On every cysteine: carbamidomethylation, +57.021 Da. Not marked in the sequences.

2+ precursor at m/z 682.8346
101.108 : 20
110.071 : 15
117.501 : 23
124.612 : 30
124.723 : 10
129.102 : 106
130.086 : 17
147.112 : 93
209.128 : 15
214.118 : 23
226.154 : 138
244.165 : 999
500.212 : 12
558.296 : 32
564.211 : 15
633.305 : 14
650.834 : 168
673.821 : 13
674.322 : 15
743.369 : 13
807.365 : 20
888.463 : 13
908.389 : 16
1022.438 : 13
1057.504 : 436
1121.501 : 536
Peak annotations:
| m/z | ion |
|---|---|
| 101.11 | immonium K |
| 129.10 | y1-H2O |
| 130.09 | y1-NH3 |
| 147.11 | y1 |
| 214.12 | b2 |
| 226.15 | y2-H2O |
| 244.17 | y2 |
| 558.30 | b5 |
| 564.21 | internal PGM[Oxidation]FD |
| 633.31 | y11++ |
| 650.83 | prec-CH4SO++ |
| 674.32 | prec-NH3++ |
| 743.37 | y7-CH4SO |
| 807.37 | y7 |
| 1057.50 | b10-CH4SO |
| 1121.50 | b10 |
First choice: VNTSRPGM[Oxidation]FDPK
Estimated probability: 0.90
Next best: none close
Mods: oxidation on M8 | Elemental formula: C58H93N17O19S | Calculated mass: 1363.6554 Da | Precursor mass error: -0.6 ppm | Bonds covered: 5 of 11 | Residues whose order the peaks leave open: T3-R5, P6-D10

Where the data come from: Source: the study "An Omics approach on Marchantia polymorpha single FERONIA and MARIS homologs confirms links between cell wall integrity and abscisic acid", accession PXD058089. In terms of species, the sample is from Marchantia polymorpha. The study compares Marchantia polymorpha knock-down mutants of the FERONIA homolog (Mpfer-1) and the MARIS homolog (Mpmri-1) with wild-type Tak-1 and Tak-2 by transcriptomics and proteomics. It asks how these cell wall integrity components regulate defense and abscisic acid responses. Sample conditions: run type: fraction series; material: thallus with rhizoids; pooled conditions: Tak-1, Tak-2, Mpfer-1, Mpmri-1; extract: strong cation exchange fractionation; fraction: SCX fraction 8. Proteins were digested with trypsin. Precursors were fragmented using HCD; instrument: Q Exactive Plus.